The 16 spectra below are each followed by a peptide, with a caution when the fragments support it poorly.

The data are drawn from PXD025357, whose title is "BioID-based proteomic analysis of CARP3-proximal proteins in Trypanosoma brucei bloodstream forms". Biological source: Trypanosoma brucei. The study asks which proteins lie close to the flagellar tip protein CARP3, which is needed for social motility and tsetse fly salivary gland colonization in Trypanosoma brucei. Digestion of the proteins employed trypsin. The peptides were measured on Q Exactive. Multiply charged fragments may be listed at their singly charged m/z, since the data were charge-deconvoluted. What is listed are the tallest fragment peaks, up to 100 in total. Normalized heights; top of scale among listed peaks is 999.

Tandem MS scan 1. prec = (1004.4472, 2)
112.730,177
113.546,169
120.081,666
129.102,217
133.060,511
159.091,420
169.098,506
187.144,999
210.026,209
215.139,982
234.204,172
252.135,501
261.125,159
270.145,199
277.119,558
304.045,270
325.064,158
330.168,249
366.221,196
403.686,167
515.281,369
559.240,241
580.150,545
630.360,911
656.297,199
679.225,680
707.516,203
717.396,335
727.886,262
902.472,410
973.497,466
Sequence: C[Pyro-carbamidomethyl]C[Carbamidomethyl]FEVENLANASPATVSR
Confidence: weak, 40%
Ions assigned: y6 630.360, b5 679.225, immonium F 120.081, b4 580.150, int PAT-H2O 252.135, y10 973.497, y9 902.472, y7 717.396, b2 304.045, int PAT 270.145

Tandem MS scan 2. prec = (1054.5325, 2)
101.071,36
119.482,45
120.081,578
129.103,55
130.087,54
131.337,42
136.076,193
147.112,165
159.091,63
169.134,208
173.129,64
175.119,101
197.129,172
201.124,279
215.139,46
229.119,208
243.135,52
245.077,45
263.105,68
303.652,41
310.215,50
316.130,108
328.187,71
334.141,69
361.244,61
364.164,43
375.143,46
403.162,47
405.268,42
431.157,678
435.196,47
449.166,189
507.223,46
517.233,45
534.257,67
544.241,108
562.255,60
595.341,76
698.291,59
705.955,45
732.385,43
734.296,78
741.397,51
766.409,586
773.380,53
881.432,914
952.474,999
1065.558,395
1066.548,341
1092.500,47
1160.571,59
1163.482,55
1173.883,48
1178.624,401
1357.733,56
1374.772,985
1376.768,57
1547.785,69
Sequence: EGFDLGDPVLLAN[Deamidated]GNSFTIK
Confidence: very strong, 99%
Intensity explained: 79% | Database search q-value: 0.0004 | Source protein: Uncharacterized protein (Tb07.10C21.500, Q582G8) | Residues whose order the peaks leave open: E1-F3, G6-D7, P8-V9, G14-N15, S16-F17, T18-I19
Ions assigned: y9 952.474, y13 1374.772, y8 881.432, b4-H2O 431.157, y7 766.409, immonium F 120.081, y11 1178.624, y10 1065.558, int DL-CO 201.124, int PV-CO 169.134, int DL 229.119, b4 449.166, int PV 197.129, y1 147.112, b5-H2O 544.241, b3-H2O 316.130, b7 734.296, y5 595.341, b3 334.141, int FD 263.105, a5 534.257, y3 361.244, b5 562.255, y13-NH3 1357.733, y1-H2O 129.103, y1-NH3 130.087, int PVL 310.215, int TI 215.139

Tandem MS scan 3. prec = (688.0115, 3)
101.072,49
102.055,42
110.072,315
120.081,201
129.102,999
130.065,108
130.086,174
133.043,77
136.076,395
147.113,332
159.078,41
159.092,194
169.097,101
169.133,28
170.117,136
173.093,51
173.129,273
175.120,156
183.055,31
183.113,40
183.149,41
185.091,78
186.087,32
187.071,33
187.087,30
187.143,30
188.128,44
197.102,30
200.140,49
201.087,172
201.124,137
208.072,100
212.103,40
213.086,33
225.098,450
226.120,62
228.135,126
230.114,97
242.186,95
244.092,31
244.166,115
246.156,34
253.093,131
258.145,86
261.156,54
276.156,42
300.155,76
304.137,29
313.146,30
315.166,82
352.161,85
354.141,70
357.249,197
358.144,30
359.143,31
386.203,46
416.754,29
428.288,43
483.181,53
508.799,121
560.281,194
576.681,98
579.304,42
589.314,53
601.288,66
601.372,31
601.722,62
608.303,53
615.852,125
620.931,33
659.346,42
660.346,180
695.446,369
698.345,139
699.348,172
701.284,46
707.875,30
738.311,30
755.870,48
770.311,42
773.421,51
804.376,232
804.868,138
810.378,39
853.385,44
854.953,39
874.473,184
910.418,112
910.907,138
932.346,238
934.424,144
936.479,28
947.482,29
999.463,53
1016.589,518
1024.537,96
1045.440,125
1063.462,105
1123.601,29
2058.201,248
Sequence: SHEEFAC[Carbamidomethyl]ALPSHPAVAPLK isolated at M+1
Confidence: very strong, 99%
Intensity explained: 38% | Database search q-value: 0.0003 | Source protein: Uncharacterized protein (Tb07.27M11.600, Q57WR7) | Residues whose order the peaks leave open: S1-H2, F5-A6, C7-L9, P10-S11, P13-V15, P17-L18
Ions assigned: y1-H2O 129.102, y10 1016.589, b2 225.098, y7 695.446, y1 147.113, immonium H 110.072, immonium F 120.081, y3 357.249, y1-NH3 130.086, b9 1045.440, y10²⁺ 508.799, y2-H2O 242.186, immonium C(cam) 133.043, b3 354.141, b4 483.181, b6 701.284, y4 428.288, immonium E 102.055, y14-NH3²⁺ 707.875, a2 197.102, y8²⁺ 416.754

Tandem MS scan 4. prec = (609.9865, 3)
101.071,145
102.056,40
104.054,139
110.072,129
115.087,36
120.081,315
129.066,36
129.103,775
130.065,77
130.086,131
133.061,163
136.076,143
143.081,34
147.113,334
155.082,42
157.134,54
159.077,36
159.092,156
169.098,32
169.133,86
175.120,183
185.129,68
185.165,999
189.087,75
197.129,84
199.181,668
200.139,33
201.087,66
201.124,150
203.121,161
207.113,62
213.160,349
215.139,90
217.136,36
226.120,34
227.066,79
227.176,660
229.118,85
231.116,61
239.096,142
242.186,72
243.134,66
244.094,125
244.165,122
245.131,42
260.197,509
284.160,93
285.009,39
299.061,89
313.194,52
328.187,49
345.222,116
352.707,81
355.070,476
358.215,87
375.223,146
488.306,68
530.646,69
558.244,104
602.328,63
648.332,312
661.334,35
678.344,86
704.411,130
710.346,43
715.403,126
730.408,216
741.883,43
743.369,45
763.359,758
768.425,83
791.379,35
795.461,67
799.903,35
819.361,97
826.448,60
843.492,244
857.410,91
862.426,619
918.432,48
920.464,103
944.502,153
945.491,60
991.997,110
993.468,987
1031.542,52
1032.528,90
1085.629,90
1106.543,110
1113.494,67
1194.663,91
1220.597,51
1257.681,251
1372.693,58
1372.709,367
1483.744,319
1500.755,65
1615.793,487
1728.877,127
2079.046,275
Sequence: VLDQN[Deamidated]GDNKLNQLDLK
Confidence: very strong, 98%
Intensity explained: 35% | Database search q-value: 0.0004 | Source protein: FUN14 family (Tb06.4F7.90, Q586B6) | Residues whose order the peaks leave open: G6-D7, N8-K9, N11-Q12
Ions assigned: a2 185.165, y1-H2O 129.103, y2 260.197, y14 1615.793, y12 1372.709, b2 213.160, y1 147.113, y13-NH3 1483.744, y11 1257.681, y7 843.492, y6 730.408, y3 375.223, immonium Q 101.071, y1-NH3 130.086, y15 1728.877, y9 1085.629, y12-NH3²⁺ 678.344, y2-H2O 242.186, y4 488.306, y13 1500.755, b3 328.187, y13-H2O²⁺ 741.883

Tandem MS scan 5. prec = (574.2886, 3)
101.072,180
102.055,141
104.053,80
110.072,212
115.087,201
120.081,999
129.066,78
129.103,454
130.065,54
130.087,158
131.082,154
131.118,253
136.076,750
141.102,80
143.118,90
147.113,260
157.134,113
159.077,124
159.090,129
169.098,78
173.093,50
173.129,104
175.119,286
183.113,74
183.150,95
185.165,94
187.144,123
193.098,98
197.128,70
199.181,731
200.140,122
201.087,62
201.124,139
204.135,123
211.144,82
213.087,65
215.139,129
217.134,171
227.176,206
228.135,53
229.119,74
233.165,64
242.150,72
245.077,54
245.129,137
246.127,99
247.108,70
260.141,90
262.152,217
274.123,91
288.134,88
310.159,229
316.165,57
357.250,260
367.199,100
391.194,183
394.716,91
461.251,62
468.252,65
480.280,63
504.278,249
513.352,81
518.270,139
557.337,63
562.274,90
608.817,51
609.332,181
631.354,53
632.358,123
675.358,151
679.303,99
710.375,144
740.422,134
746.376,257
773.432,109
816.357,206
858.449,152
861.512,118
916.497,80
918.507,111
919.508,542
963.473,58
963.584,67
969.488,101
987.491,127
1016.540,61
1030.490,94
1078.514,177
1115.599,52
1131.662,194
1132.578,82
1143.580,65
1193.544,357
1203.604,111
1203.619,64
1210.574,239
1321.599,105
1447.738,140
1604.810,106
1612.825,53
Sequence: LC[Carbamidomethyl]PFAN[Deamidated]TLQLYHSR
Confidence: moderate, 70%
Ions assigned: immonium F 120.081, immonium Y 136.076, y1 175.119, y2 262.152, immonium H 110.072, immonium Q 101.072, y5 675.358, y12 1447.738, a2 246.127, b2 274.123, y4 562.274, y9 1132.578, y7 916.497, y10 1203.619, int PFA 316.165

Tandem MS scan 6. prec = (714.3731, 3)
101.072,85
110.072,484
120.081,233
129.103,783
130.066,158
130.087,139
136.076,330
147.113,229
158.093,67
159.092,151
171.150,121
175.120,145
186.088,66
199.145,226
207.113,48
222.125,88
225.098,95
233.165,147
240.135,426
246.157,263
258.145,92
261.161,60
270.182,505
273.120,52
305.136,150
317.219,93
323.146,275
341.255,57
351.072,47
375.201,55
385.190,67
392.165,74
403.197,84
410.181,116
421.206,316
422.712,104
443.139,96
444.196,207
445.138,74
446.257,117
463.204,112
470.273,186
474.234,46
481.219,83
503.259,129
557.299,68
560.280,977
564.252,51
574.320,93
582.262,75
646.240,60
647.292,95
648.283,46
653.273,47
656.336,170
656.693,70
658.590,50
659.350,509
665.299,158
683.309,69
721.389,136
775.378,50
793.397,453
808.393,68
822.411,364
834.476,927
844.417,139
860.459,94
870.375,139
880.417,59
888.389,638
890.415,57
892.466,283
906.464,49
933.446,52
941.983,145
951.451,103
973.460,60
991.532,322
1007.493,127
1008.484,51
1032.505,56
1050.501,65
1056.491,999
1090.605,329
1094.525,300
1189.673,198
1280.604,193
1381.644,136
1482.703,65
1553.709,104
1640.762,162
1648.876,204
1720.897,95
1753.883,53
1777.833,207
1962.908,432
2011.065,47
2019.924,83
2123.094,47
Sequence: EKYASTGDVVVVVHADHSVK isolated at M+1
Confidence: very strong, 99%
Intensity explained: 31% | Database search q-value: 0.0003 | Residues whose order the peaks leave open: S5-V9, A15-D16, H17-V19
Ions assigned: y1-H2O 129.103, immonium H 110.072, y7 793.397, b2-H2O 240.135, immonium Y 136.076, y10 1090.605, y9 991.532, b3 421.206, y8 892.466, y1 147.113, y16 1648.876, y11 1189.673, y4 470.273, y6 656.336, y18²⁺ 941.983, y1-NH3 130.087, b9 951.451, y17²⁺ 860.459, b2 258.145, b3-H2O 403.197, b10 1050.501, b10-H2O 1032.505, y7-H2O 775.378, y19 2011.065, b4-H2O 474.234

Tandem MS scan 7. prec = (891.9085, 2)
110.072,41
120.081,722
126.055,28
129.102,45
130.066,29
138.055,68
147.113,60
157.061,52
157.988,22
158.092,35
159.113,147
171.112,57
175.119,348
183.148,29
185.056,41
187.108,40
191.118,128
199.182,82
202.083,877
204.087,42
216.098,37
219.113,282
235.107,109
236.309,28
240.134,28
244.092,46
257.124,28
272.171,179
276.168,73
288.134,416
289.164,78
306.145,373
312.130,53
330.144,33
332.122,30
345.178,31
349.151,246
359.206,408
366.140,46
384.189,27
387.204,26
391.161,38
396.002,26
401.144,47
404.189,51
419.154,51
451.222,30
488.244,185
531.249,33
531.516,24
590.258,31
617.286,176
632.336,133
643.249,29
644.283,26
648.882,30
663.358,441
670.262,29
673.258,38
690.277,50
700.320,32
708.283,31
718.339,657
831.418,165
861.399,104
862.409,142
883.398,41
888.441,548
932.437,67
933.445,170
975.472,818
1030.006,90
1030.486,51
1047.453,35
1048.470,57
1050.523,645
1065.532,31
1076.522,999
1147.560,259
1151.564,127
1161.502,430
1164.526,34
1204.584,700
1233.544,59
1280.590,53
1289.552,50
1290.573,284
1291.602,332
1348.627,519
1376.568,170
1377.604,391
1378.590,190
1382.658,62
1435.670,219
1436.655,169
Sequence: FASVSGANDANDENITR isolated at M+2
Confidence: very strong, 98%
Intensity explained: 23% | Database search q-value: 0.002 | Source protein: Rab geranylgeranyl transferase component A, putative (Tb09.160.4680, Q38ET8) | Residues whose order the peaks leave open: F1-A2, V4-S5, G6-A7, N11-D12, E13-I15
Ions assigned: immonium F 120.081, y10 1161.502, b3-H2O 288.134, b3 306.145, y1 175.119, b2 219.113, y8+i 933.445, y7+i 862.409, y5 632.336, a2 191.118, y7 861.399, y2 276.168, y8 932.437, y12 1289.552, int SGA 216.098, y9 1047.453, y1-NH3 158.092, b6-H2O 531.249, int ASVS 345.178, b4-H2O 387.204

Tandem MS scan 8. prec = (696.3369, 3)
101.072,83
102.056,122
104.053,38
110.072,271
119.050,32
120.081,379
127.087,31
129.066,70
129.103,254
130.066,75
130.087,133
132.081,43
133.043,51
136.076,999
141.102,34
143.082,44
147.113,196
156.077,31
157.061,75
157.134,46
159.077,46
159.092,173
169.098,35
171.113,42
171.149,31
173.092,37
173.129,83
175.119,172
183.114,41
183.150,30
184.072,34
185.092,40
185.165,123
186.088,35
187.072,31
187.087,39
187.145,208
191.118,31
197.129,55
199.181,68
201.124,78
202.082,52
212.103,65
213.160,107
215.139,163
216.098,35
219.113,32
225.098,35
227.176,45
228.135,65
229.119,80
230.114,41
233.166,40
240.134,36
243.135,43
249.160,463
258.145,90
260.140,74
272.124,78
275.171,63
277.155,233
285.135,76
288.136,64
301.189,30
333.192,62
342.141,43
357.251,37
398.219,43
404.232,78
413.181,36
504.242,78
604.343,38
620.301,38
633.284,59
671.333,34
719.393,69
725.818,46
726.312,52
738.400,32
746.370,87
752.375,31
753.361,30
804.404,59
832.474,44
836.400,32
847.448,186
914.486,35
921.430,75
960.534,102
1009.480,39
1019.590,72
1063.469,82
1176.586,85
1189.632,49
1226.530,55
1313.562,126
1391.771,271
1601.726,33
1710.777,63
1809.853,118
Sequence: YLVIFHSYGMELENDQK isolated at M+1
Confidence: very strong, 99%
Intensity explained: 53% | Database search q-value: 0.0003 | Source protein: Dynein heavy chain, putative (Tb03.27F10.490, Q57WX6) | Residues whose order the peaks leave open: Y1-L2, I4-F5, G9-E11, N14-D15
Ions assigned: immonium Y 136.076, a2 249.160, immonium F 120.081, immonium H 110.072, y1-H2O 129.103, b2 277.155, y1 147.113, int EL-CO 215.139, y1-NH3 130.087, y11 1313.562, int LV-CO 185.165, immonium E 102.056, y15 1809.853, int LV 213.160, y2-NH3 258.145, y6 746.370, immonium Q 101.072, y9 1063.469, y4 504.242, int FH 285.135, y14 1710.777, y2 275.171, y5 633.284, y10 1226.530, y12²⁺ 725.818, int EL 243.135, int IFH 398.219, y3-NH3²⁺ 187.087, immonium M 104.053, int HS 225.098

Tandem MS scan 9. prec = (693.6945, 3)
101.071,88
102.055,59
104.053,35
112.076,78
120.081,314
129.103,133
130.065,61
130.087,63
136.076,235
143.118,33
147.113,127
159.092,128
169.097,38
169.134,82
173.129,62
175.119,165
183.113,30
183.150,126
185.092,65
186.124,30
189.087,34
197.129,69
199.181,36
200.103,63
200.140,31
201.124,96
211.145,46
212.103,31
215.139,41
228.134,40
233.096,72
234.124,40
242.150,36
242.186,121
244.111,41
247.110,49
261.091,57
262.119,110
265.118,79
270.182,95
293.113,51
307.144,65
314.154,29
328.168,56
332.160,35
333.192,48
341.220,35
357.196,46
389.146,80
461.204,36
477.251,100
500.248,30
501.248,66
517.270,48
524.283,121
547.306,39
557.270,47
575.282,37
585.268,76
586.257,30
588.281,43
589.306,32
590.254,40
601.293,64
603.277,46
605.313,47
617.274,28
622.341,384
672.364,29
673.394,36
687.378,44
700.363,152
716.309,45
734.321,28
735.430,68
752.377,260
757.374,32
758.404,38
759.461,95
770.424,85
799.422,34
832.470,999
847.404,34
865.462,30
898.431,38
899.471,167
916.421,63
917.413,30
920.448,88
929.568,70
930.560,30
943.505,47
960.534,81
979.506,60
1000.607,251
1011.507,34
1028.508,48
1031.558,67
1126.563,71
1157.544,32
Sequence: EYNPVMISIAQPIGGGLYR isolated at M+1
Confidence: very strong, 99%
Intensity explained: 36% | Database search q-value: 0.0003 | Source protein: Calpain-like cysteine peptidase, putative cysteine peptidase, Clan CA, family C2, putative (TB927.1.2100, Q4GZ11) | Residues whose order the peaks leave open: E1-Y2, N3-V5, S8-I9, P12-I13, G14-Y18
Ions assigned: y8 832.470, y6 622.341, immonium Y 136.076, y1 175.119, immonium Q 101.071, y9 960.534, b3-H2O 389.146, a2 265.118, b5-H2O 585.268, y10 1031.558, b8-H2O 916.421, a1 102.055, int PVM 328.168, b2 293.113, y6-NH3 605.313, y9-NH3 943.505, b5 603.277, b6-H2O 716.309, int IGG 228.134, a5 575.282, immonium M 104.053, b7 847.404, b8-NH3 917.413, b5-NH3 586.257, b6 734.321

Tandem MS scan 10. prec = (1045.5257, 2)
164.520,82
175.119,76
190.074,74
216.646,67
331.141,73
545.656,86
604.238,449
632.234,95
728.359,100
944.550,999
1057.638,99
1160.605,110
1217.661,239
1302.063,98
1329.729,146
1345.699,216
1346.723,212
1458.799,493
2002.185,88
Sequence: N[Deamidated]GEC[Carbamidomethyl]GIIQC[Carbamidomethyl]LPSPIYLVR
Confidence: strong, 90%
Intensity explained: 66% | Source protein: Coatomer subunit alpha (Tb04.5D20.570, Q57UT0) | Residues whose order the peaks leave open: N1-I6, I7-Q8, P11-V17
Ions assigned: y8 944.550, y12 1458.799, a6 604.238, y10 1217.661, y9 1057.638, b6 632.234, y1 175.119, int C[Carbamidomethyl]GI 331.141

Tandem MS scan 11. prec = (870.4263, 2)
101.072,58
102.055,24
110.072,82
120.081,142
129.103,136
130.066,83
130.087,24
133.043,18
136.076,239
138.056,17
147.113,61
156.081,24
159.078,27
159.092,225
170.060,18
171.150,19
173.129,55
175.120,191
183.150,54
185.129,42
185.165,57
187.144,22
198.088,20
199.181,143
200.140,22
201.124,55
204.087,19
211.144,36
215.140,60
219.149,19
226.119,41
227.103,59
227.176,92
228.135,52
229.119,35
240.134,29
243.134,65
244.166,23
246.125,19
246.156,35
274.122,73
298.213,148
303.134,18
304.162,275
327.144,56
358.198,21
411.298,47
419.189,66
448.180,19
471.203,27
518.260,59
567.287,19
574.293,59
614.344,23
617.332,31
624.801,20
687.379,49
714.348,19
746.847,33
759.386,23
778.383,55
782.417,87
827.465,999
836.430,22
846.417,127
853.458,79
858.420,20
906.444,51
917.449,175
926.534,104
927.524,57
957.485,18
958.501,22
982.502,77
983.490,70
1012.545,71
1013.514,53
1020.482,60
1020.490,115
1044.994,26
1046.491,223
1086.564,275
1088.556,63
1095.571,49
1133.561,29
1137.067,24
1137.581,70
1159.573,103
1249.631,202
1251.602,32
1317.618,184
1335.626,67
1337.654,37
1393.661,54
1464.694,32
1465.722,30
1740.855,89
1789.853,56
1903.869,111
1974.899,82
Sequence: WSAGSYC[Carbamidomethyl]VPLVVDER isolated at M+2
Confidence: strong, 90%
Intensity explained: 38% | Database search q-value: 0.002 | Source protein: Synaptojanin (N-terminal domain), putative (Tb07.28B13.570, Q57WG4) | Residues whose order the peaks leave open: W1-S2, A3-S5, P9-L10
Ions assigned: y7 827.465, y9 1086.564, y2 304.162, immonium Y 136.076, immonium W 159.092, y10 1249.631, y1 175.120, y8 926.534, b2 274.122, y3 419.189, y4 518.260, b3-H2O 327.144, y5 617.332, b5-H2O 471.203, immonium E 102.055, a2 246.125, immonium C(cam) 133.043, int SAGS 303.134

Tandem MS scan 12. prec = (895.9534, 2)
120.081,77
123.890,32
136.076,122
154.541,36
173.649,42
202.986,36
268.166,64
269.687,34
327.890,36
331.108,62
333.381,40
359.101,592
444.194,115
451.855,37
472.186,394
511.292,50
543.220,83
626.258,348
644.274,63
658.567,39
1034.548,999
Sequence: C[Pyro-carbamidomethyl]SGALATIPSVGFTEAVK
Confidence: very weak, 35%
Ions assigned: y10 1034.548, b4 359.101, b5 472.186, b7-H2O 626.258, a5 444.194, b6 543.220, immonium F 120.081, b7 644.274, a4 331.108

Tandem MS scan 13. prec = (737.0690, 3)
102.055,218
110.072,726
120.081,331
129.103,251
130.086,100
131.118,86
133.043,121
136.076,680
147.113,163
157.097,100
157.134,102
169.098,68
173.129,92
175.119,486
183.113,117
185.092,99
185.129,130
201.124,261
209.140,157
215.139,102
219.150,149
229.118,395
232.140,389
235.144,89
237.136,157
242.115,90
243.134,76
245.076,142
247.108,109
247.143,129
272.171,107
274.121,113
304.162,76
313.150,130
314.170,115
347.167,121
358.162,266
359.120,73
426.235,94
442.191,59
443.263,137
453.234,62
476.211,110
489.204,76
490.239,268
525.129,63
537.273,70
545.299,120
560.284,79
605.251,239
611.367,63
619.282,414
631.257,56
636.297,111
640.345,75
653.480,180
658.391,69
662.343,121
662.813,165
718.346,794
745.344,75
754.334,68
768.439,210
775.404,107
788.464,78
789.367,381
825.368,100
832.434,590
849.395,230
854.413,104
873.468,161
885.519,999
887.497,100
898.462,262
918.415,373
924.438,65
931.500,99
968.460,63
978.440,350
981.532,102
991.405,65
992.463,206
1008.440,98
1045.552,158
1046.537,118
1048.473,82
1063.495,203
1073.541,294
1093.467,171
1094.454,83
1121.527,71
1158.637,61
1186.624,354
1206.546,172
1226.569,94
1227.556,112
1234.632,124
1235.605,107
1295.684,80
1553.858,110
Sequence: TGSRPIFQGELHPGGVISSIR isolated at M+1
Confidence: moderate, 70%
Ions assigned: y9 885.519, immonium H 110.072, y1 175.119, b11 1186.624, immonium F 120.081, b10 1073.541, immonium E 102.055, a10 1045.552, y9²⁺ 443.263, b12²⁺ 662.343, y8 788.464, b10²⁺ 537.273, a11 1158.637

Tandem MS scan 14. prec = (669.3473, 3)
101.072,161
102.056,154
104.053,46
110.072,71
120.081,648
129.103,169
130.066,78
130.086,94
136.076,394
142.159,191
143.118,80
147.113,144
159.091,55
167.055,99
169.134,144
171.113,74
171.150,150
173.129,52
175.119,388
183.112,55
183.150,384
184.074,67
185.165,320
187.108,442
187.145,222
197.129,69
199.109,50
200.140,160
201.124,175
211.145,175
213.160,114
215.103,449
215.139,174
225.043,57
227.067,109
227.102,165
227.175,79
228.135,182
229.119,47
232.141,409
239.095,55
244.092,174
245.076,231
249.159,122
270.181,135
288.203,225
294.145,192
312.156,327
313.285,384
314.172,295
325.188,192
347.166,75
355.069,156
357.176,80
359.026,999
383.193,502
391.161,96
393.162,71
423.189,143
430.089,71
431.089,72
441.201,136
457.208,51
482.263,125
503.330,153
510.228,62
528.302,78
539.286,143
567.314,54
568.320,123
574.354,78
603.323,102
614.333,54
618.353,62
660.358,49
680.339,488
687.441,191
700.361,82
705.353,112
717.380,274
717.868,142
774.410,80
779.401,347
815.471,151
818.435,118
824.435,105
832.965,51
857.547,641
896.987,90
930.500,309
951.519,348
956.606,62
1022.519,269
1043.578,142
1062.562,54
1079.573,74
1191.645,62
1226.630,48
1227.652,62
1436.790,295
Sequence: EDITIDQFIDVIEGNRK isolated at M+1
Confidence: strong, 90%
Intensity explained: 17% | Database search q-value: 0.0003 | Source protein: Developmentally regulated GTP-binding protein, putative (Tb09.211.0720, Q38E85) | Residues whose order the peaks leave open: E1-D2, T4-I5, D6-F8, V11-I12, E13-R16
Ions assigned: immonium F 120.081, y8 930.500, y12²⁺ 717.380, b2 245.076, y1-H2O 129.103, immonium Q 101.072, a1 102.056, y7 815.471, y1 147.113, y9 1043.578, b4-H2O 441.201, b2-H2O 227.067, y14²⁺ 824.435, y5 603.323, y1-NH3 130.086

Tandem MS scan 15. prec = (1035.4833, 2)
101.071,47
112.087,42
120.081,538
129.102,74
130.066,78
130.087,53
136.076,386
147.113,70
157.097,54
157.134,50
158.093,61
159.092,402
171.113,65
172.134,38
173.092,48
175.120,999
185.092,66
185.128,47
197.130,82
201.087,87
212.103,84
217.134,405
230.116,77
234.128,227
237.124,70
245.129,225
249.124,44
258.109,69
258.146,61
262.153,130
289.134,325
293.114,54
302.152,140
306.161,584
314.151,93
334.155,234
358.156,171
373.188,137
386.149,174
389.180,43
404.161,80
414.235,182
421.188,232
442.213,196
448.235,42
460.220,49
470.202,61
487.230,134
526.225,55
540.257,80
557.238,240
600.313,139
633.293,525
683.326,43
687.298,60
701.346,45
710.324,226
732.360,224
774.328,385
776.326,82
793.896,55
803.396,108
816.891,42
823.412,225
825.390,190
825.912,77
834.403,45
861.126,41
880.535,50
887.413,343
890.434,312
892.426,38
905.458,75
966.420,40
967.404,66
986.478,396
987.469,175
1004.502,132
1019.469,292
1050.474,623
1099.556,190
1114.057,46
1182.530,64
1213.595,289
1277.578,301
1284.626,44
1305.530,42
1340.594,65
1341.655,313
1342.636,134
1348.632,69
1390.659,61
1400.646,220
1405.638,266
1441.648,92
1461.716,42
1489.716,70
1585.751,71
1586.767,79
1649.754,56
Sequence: WFSPFGANLYLSM[Oxidation]FW[Dioxidation]R
Confidence: strong, 90%
Intensity explained: 52% | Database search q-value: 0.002 | Source protein: Bifunctional ligase/repressor BirA (birA, P06709) | Residues whose order the peaks leave open: W1-F2, P4-F5, N8-L9, F14-W15
Ions assigned: y1 175.120, y7 1050.474, a2 306.161, immonium F 120.081, immonium W 159.092, y7-CH4SO 986.478, immonium Y 136.076, y5 774.328, y6 887.413, y11-CH4SO 1341.655, y9 1277.578, y9-CH4SO 1213.595, y11 1405.638, b2 334.155, b3 421.188, y5-CH4SO 710.324, y6-CH4SO 823.412, y13²⁺ 825.390, y8-CH4SO 1099.556, int PFG 302.152, int PFGANL 600.313, int PFGA 373.188, int PFGAN 487.230, y3 540.257, y10 1348.632, y1-NH3 158.093, y4 687.298, y13 1649.754, int SPFG 389.180, y13-NH3²⁺ 816.891, immonium R-NH3 112.087

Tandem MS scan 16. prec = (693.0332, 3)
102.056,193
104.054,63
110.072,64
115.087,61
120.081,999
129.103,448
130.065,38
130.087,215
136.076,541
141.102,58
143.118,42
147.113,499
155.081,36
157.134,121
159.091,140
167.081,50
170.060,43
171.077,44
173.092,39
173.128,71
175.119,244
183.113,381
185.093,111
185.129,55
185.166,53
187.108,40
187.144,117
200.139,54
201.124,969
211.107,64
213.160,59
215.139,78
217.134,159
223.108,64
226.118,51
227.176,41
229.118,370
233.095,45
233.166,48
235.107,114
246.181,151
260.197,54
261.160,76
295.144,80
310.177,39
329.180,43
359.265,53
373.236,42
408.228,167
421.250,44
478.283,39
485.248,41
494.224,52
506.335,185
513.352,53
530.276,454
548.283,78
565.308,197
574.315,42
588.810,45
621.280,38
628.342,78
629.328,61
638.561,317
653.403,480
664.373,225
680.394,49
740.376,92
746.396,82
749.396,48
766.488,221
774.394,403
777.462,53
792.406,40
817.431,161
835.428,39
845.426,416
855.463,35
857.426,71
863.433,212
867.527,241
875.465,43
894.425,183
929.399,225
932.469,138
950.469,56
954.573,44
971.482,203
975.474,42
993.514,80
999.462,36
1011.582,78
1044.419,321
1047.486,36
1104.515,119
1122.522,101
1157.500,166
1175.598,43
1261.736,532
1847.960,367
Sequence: EVYRPFASN[Deamidated]GSTIFFLVK isolated at M+1
Confidence: strong, 90%
Intensity explained: 59% | Source protein: Cytoplasmic dynein 2 heavy chain 1 (Tb11.02.0030, Q386R7) | Residues whose order the peaks leave open: E1-V2, Y3-R4, P5-F6
Ions assigned: immonium F 120.081, a2 201.124, immonium Y 136.076, y1 147.113, y5 653.403, b4-H2O 530.276, y1-H2O 129.103, b7-H2O 845.426, b6-H2O 774.394, b2 229.118, y16 1847.960, y7 867.527, y6 766.488, y1-NH3 130.087, b7 863.433, a1 102.056, y4 506.335, int IFF 408.228, y2 246.181, b8-H2O 932.469, b10-H2O 1104.515, int TI-CO 187.144, b10 1122.522, int FF 295.144, y9 1011.582, b4 548.283, int TI 215.139, int IF 261.160, b2-H2O 211.107, int LV 213.160, b8 950.469, int LV-CO 185.166, y3 359.265, int IF-CO 233.166, y8 954.573, b6 792.406, b9-H2O 1047.486